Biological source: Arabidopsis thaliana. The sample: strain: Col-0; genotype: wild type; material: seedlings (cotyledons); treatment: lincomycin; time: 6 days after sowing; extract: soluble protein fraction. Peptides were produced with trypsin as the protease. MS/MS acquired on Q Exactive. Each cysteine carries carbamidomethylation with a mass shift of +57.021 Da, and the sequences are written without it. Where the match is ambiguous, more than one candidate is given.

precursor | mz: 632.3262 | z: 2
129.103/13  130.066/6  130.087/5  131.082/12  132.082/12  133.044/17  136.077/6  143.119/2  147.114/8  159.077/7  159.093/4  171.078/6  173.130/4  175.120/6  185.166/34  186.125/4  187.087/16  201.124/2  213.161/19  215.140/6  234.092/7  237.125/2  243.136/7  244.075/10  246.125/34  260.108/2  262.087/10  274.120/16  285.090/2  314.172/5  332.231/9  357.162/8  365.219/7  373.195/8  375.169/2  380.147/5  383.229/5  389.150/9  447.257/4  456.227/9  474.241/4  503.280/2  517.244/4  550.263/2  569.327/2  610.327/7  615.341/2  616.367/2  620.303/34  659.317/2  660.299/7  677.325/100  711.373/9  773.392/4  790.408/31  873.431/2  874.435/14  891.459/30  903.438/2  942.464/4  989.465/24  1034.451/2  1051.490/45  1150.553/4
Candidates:
1. IVCTIGPSSSSR: 99%
Modified residues: only the fixed ones; Formula: C51H90N16O19S; Theoretical neutral mass: 1262.6289 Da; Matched intensity: 60%; Backbone bonds with an ion: 7 of 11; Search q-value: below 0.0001; Protein: Plastidial pyruvate kinase 3, chloroplastic (PKP3, Q93Z53); Position in protein: 103-114; Organism: Arabidopsis thaliana
Fragment ions: {"175.12": "y1", "620.30": "y6", "677.33": "y7", "790.41": "y8", "891.46": "y9", "1051.49": "y10", "1150.55": "y11", "213.16": "b2", "373.20": "b3", "474.24": "b4", "659.32": "y7-H2O", "660.30": "y7-NH3", "874.44": "y9-NH3", "517.24": "y10-H2O 2+", "456.23": "b4-H2O", "185.17": "a2", "215.14": "TI internal", "234.09": "CT-CO internal", "244.08": "CT-H2O internal", "260.11": "VC internal", "262.09": "CT internal", "357.16": "CTI-H2O internal", "375.17": "CTI internal", "133.04": "Imm-C(cam)"}